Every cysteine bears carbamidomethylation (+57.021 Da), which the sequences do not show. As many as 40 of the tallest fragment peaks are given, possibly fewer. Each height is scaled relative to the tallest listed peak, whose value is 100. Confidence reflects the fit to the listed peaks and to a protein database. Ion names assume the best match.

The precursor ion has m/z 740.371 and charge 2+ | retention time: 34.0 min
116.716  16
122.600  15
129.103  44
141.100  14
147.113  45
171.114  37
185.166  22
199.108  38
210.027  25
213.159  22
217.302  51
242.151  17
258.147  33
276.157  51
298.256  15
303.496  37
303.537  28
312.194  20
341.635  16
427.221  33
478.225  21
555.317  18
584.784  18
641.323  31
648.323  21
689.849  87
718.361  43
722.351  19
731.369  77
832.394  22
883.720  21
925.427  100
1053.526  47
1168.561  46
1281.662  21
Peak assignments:
147.11 y1
276.16 y2
648.32 y6
925.43 y9
1053.53 y10
1168.56 y11
584.78 y11^2
641.32 y12^2
689.85 y13^2
199.11 b2
312.19 b3
427.22 b4
555.32 b5
129.10 y1-H2O
258.15 y2-H2O
171.11 a2
731.37 p-H2O^2
Top candidate: TPIDKGGYGLSDEK
Confidence in the match: near certain, 99%
PTMs: none
Chemical formula: C64H102N16O24
Theoretical neutral mass: 1478.7253 Da
Explained intensity: 64%
Cleavages seen: 8 of 13
Protein: Aconitate hydratase (acnA, A0ABT6TQS6)
Location: 401-414

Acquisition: The sample material stems from Cohnella sp. Recorded for this sample: strain: 56 VKM B-36720; genome: JAZDQE000000000; material: culture supernatant (secretome); extract: in-gel tryptic digest. Digestion of the proteins employed trypsin. Precursors were fragmented using HCD; instrument: Q Exactive HF.